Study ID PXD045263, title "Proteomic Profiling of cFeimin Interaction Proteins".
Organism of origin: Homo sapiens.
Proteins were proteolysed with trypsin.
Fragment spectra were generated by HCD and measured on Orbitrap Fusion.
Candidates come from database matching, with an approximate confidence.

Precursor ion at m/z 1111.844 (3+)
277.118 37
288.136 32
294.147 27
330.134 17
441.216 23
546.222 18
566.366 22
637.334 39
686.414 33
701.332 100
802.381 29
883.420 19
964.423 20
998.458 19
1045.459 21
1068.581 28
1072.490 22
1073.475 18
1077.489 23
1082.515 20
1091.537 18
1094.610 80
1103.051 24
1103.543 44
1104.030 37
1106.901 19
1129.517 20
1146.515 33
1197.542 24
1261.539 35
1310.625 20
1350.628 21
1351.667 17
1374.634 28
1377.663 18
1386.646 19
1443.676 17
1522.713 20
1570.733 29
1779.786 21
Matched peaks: 294.147 is y2, 441.216 is y3, 701.332 is y5, 802.381 is y6, 1045.459 is y8, 1146.515 is y9, 1261.539 is y10, 1374.634 is y11, 1779.786 is y14, 1072.490 is y17++, 1077.489 is b10, 277.118 is y2-NH3, 637.334 is y5-CH4SO, 1082.515 is y9-CH4SO, 1197.542 is y10-CH4SO, 1310.625 is y11-CH4SO, 288.136 is b3-H2O, 546.222 is b5-H2O
Potential peptides:
#1 ASFEEASNQLINHIEQ[+0.9840]FLDTNETPYFM[+15.9949]K (prob. 60%)
#2 ASFEEASNQLIN[+0.9840]HIEQFLDTNETPYFM[+15.9949]K (prob. 25%)
The fragments leave the site open.
Source protein: X-ray repair cross-complementing protein 5 (XRCC5, P13010) | Species: Homo sapiens | Precursor neutral mass: 3332.510 Da